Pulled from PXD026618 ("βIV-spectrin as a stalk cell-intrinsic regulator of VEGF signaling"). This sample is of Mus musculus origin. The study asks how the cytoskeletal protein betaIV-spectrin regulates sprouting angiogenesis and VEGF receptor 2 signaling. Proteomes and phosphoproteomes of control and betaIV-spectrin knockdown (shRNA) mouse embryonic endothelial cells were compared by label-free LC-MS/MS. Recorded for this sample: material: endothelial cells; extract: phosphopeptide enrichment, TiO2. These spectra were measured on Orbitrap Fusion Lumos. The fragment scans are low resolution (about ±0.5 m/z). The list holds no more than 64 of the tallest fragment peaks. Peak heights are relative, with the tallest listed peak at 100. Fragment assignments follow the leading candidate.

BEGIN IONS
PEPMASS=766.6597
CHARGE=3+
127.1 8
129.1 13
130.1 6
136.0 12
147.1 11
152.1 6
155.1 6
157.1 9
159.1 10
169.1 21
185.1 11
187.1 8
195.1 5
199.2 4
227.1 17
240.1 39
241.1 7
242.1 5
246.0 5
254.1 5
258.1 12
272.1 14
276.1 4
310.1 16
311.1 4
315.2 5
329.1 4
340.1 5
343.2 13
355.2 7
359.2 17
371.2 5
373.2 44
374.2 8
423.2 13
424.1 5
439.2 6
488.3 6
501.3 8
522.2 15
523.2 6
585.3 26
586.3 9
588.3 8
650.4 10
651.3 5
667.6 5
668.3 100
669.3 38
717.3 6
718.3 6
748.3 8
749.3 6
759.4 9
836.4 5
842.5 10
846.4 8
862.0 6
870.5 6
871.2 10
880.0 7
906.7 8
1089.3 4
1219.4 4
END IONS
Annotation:
- 147.1: y1 +K
- 276.1: y2 +E
- 373.2: y3 +P
- 501.3: y4 +K
- 588.3: y5 +S
- 717.3: y6 +E
- 359.2: y6 2+
- 846.4: y7 +E
- 488.3: y8 2+ +E
- 1089.3: y9 +N
- 667.6: y11 2+ +DE
- 187.1: b2 +VS
- 258.1: b3 +A
- 371.2: b4 +L
- 129.1: y1-H2O
- 355.2: y3-H2O
- 759.4: y13-H3PO4 2+
- 880.0: y16-H3PO4 2+
- 169.1: b2-H2O
- 240.1: b3-H2O
- 159.1: a2
- 343.2: a4
- 374.2: y3 13C
Match: VSALAGPSS(+79.97)DDENEEESKPEK
P(correct): 75%
Competing matches: VSALAGPS(+79.97)SDDENEEESKPEK, probability 25%
Too few site-determining ions to place the modification firmly.
Source protein: E3 ubiquitin-protein ligase HECTD1 (Hectd1, Q69ZR2)